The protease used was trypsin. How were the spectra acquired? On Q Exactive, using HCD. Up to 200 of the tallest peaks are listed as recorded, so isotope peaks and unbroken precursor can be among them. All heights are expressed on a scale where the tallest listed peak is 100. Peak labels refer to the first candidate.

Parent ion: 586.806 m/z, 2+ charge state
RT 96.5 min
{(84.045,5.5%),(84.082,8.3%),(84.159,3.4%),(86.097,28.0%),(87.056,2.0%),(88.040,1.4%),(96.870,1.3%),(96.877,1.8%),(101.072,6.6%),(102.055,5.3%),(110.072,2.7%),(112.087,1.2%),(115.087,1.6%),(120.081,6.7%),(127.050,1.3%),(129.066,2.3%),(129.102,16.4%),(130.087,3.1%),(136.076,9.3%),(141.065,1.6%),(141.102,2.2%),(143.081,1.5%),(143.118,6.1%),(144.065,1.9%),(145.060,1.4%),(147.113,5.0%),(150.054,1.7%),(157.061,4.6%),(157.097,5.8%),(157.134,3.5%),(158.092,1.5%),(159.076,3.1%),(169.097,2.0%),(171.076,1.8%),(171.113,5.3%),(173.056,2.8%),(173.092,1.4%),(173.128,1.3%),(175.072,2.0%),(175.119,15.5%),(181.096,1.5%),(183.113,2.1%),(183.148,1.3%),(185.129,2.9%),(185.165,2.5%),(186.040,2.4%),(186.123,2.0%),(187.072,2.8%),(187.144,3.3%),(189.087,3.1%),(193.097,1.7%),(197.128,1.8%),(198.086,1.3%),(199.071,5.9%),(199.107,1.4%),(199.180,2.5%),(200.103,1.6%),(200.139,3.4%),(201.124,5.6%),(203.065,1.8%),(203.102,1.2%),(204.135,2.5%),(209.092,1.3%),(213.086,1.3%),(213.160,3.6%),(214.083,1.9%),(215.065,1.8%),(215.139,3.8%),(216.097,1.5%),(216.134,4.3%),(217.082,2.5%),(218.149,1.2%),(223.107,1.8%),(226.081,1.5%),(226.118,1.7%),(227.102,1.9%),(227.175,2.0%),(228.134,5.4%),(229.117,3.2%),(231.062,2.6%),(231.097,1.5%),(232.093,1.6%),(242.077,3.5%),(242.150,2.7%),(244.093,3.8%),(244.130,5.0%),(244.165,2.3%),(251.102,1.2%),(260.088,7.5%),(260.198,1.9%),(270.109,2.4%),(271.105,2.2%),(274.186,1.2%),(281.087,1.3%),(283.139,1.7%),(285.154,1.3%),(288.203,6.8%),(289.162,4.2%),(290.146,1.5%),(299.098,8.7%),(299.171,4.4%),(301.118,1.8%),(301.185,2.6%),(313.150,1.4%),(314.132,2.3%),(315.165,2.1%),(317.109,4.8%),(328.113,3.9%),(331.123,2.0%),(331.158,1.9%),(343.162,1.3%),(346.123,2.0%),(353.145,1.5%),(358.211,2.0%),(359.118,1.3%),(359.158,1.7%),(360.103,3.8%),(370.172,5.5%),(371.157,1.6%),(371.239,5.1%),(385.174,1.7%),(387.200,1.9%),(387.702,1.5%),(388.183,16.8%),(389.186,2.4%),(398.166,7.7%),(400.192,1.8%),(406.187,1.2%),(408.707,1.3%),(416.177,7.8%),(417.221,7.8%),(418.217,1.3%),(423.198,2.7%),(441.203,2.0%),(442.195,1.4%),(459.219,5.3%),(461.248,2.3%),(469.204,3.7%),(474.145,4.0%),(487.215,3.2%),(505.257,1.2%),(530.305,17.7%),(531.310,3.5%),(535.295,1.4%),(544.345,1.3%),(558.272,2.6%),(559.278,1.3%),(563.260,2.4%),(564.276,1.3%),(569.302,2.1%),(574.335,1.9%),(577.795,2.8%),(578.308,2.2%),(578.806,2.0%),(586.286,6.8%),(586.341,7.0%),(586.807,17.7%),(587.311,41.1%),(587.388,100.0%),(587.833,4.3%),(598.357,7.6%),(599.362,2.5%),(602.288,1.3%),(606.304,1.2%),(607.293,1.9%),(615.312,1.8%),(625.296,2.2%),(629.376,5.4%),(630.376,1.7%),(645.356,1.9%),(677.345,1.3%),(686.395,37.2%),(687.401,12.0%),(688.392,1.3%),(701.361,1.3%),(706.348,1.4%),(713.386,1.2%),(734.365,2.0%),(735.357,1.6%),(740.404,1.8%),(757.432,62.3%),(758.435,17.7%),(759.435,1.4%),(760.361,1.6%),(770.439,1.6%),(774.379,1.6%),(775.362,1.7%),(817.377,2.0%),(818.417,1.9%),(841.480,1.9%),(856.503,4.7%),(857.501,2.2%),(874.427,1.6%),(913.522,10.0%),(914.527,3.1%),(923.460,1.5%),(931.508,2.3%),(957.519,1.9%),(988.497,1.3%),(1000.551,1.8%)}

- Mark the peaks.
  84.045: imm. Q-17, 86.097: imm. L/I, 87.056: imm. N, 101.072: imm. Q, 112.087: imm. R-17, 129.066: int. AG, 129.102: int. GV-28, 143.118: int. VA-28, 145.060: a2, 157.097: int. GV, 158.092: y1-17, 171.113: int. VA, 173.056: b2, 175.072: int. N[Deamidated]S-28, 175.119: y1, 185.165: int. VI-28, 203.065: int. N[Deamidated]S, 213.160: int. VI, 226.118: int. SGV-18, 228.134: int. GVA, 232.093: a3, 242.077: b3-18, 242.150: int. IQ, 244.130: int. SGV, 260.088: b3, 285.154: int. GVAG, 289.162: y2, 299.098: b4-18, 315.165: int. SGVA, 317.109: b4, 359.158: int. N[Deamidated]SGV, 388.183: a5, 389.186: a5 iso1, 398.166: b5-18, 400.192: y3-17, 416.177: b5, 417.221: y3, 459.219: a6, 469.204: b6-18, 487.215: b6, 530.305: y4, 531.310: y4 iso1, 577.795: precursor-18^2+, 586.807: precursor^2+, 625.296: b8-18, 629.376: y5, 630.376: y5 iso1, 686.395: y6, 687.401: y6 iso1, 740.404: y7-17, 757.432: y7, 758.435: y7 iso1, 759.435: y7 iso2, 856.503: y8, 857.501: y8 iso1, 913.522: y9, 914.527: y9 iso1, 1000.551: y10

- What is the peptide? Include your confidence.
  GN[Deamidated]SGVAGVIQNR
Conf.: almost certain
Other candidates: n/a

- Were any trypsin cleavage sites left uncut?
  No missed sites.